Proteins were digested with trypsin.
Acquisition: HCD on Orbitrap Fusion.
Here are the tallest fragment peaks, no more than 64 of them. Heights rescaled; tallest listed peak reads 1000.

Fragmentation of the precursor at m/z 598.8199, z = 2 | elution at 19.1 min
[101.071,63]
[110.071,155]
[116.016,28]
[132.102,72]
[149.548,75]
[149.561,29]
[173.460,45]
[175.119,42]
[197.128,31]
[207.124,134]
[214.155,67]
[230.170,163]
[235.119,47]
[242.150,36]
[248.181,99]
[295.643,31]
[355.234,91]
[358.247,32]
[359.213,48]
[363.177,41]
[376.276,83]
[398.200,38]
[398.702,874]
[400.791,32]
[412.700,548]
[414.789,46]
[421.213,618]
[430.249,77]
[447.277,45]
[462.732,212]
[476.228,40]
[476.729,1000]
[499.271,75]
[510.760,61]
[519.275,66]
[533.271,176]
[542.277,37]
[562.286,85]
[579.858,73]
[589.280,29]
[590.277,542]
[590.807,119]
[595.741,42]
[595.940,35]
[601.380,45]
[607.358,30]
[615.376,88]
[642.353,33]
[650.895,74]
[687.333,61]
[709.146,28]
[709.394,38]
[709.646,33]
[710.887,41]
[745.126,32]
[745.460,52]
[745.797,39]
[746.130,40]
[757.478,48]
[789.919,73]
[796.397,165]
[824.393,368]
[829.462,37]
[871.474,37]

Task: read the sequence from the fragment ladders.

The precursor appears at m/z 598.8199 with charge 2+; its neutral mass is 1195.625 Da.

b fragments, read from the N-terminus, starting with one proton (1.007):
b1 359.213: +358.206 = E with the terminal +229.16
b2 430.249: +71.036 = A
b3 590.277: +160.028 = C(+57.02)
b4 687.333: +97.056 = P
b5 824.393: +137.060 = H
Step from the last b ion to MH+ less water: 354.23 = residues not identified by this step

Together the steps give (tmt)-EAC(cam)PH(354.23 Da), with each open stretch written as its mass.

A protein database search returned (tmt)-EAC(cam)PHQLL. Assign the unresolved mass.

Gap 354.23 -> QLL (354.227)
The whole peptide comes to 1195.622 Da, against 1195.625 measured.

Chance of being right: 98%
Peak identities:
| m/z | ion |
|---|---|
| 476.729 | b6++ |
| 412.700 | b5++ |
| 590.277 | b3 |
| 824.393 | b5 |
| 533.271 | b7++ |
| 796.397 | a5 |
| 230.170 | intact tag |
| 110.071 | immonium H |
| 207.124 | internal-PH-CO |
| 355.234 | y3-H2O |
| 562.286 | a3 |
| 430.249 | b2 |
| 132.102 | y1 |
| 214.155 | internal-QL-CO |
| 101.071 | immonium Q |
| 687.333 | b4 |
| 359.213 | b1 |
| 235.119 | internal-PH |
| 363.177 | internal-PHQ |
| 242.150 | internal-QL |
| 607.358 | y5 |